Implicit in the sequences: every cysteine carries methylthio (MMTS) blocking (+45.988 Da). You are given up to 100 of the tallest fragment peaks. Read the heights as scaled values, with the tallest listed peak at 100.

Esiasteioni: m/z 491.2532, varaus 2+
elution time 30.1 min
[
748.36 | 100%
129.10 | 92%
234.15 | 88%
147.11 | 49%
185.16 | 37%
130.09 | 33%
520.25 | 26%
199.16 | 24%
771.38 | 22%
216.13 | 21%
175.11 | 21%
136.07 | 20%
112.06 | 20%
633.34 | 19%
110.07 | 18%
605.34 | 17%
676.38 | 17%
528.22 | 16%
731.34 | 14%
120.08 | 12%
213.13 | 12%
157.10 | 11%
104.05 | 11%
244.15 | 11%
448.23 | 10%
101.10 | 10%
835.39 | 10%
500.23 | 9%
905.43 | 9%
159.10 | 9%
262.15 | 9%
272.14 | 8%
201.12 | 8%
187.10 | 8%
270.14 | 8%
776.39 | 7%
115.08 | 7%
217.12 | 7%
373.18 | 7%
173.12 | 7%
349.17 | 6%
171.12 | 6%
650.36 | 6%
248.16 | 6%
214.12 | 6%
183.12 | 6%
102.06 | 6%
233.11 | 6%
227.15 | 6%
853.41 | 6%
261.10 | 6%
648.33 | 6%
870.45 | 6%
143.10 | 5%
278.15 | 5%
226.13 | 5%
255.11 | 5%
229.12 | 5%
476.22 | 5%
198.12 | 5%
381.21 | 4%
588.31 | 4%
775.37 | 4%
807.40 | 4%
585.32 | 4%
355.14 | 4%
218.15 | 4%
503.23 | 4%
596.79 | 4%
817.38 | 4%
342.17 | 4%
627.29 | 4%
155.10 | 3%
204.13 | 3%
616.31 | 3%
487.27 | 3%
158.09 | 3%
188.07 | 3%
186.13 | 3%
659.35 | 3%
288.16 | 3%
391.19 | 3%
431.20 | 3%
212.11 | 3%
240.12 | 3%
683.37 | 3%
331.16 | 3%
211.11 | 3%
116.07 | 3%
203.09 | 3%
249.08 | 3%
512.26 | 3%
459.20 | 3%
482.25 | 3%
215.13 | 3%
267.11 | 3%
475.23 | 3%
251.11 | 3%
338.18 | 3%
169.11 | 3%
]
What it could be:
- RDTFLDSK (prob. 0.99)
Mods: none
Precursor mass error: -0.9 ppm
Intensity explained: 48%
Bond coverage: 6 of 7
Neutral mass: 980.492 Da
Order taken from the database: R1-D2
Annotation: [(748.36, "b6"), (129.10, "y1-18"), (234.15, "y2"), (147.11, "y1"), (130.09, "y1-17"), (520.25, "b4"), (216.13, "y2-18"), (633.34, "b5"), (605.34, "a5"), (731.34, "b6-17"), (120.08, "imm F"), (835.39, "b7"), (272.14, "b2"), (217.12, "y2-17"), (373.18, "b3"), (349.17, "y3"), (807.40, "a7"), (817.38, "b7-18"), (616.31, "b5-17"), (331.16, "y3-18"), (482.25, "parent-18^2")]

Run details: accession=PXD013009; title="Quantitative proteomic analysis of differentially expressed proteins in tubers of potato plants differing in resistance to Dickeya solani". The biological source of the sample is Solanum tuberosum. Conditions of this sample: material: tuber tissue. Proteolysis was carried out with trypsin. Recorded on Q Exactive.